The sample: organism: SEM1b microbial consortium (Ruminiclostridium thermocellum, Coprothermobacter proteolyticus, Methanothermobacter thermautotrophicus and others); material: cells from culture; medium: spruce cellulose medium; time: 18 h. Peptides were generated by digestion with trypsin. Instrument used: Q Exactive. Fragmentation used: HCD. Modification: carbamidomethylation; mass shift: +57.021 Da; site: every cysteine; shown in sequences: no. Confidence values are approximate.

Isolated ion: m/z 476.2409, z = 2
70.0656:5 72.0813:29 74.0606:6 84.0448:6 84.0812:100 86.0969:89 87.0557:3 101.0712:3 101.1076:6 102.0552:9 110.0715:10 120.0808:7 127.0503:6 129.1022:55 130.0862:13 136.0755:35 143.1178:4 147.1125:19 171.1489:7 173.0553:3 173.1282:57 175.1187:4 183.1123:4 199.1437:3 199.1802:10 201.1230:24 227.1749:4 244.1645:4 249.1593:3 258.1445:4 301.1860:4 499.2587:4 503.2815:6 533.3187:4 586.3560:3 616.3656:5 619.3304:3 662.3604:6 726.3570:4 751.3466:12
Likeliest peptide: GDYLTTGPK
Confidence in the match: confident
Alternative assignments: n/a
PTMs: none | Formula: C42H66N10O15 | Monoisotopic mass: 950.4709 Da | Error: -3.8 ppm | Intensity explained: 60% | Bonds covered: 6 of 8 | Protein's organism: Acetivibrio thermocellus | Stretches of unproven order: G1-D2
Assigned peaks: 147.1125 is y1; 244.1645 is y2; 301.1860 is y3; 503.2815 is y5; 616.3656 is y6; 173.0553 is b2; 129.1022 is y1-H2O; 130.0862 is y1-NH3; 70.0656 is Imm-P; 74.0606 is Imm-T; 84.0812 is Imm-K-NH3; 86.0969 is Imm-L/I; 101.1076 is Imm-K; 136.0755 is Imm-Y